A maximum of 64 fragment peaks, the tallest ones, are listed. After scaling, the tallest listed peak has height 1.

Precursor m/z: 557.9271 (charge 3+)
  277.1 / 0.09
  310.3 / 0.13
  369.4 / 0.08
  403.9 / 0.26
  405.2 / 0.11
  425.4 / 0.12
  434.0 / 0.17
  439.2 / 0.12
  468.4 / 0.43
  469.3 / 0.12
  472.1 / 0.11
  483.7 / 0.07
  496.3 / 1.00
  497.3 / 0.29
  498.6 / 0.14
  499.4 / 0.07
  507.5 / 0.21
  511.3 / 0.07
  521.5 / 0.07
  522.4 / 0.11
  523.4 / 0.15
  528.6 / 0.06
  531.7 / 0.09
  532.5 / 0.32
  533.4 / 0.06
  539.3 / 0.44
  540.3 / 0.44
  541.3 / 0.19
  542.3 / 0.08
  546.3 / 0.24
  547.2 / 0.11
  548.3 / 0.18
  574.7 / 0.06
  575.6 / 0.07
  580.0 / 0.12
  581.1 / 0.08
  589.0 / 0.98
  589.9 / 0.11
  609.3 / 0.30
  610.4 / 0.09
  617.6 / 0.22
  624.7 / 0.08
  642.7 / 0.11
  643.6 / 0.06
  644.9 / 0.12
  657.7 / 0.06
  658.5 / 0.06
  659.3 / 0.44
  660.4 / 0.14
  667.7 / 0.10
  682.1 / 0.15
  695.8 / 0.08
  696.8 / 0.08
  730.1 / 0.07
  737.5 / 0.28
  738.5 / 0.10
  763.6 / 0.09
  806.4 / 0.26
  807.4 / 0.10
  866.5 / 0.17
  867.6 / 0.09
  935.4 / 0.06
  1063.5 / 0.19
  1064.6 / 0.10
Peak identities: y2 = 310.3, y6^2 = 369.4, b6^2 = 403.9, y7^2 = 434.0, y3 = 439.2, b7^2 = 468.4, y4 = 496.3, y4+i = 497.3, y8^2 = 507.5, b8-H2O^2 = 523.4, b8^2 = 532.5, b4 = 546.3, b4+i = 547.2, b9-H2O^2 = 580.0, b9^2 = 589.0, y5 = 609.3, y5+i = 610.4, b10^2 = 617.6, b5 = 659.3, b5+i = 660.4, b11^2 = 682.1, y6 = 737.5, y6+i = 738.5, b12^2 or y12-H2O^2 = 763.6, b6 = 806.4, b6+i = 807.4, y7 = 866.5, y7+i = 867.6, b7 = 935.4, b8 = 1063.5, b8+i = 1064.6
Best match: QNC(+57.02)E(+14.02)LFEQLGEYK, 0.85
PTMs: carbamidomethylation on C3 and methylation on E4
Molecular formula: C73H110N18O25S
Calculated monoisotopic mass: 1670.7610 Da
Precursor mass error: -0.9 ppm
Intensity explained: 66%
Backbone bonds with an ion: 8 of 12
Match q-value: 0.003
Source protein: Albumin (ALB, P02768)
Protein's organism: Homo sapiens
Stretches of unproven order: Q1-E4, Y12-K13

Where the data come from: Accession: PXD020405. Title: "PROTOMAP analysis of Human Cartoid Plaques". organism=Homo sapiens. Recorded for this sample: material: carotid atherosclerotic plaque tissue; clinical group: carotid atherosclerosis; method: SDS-PAGE in-gel tryptic digest, label-free LC-MS/MS; fraction: gel band 8. The sample was digested using trypsin. Note that fragmentation was by CID. Fragment masses are of low resolution, good to about 0.5 m/z.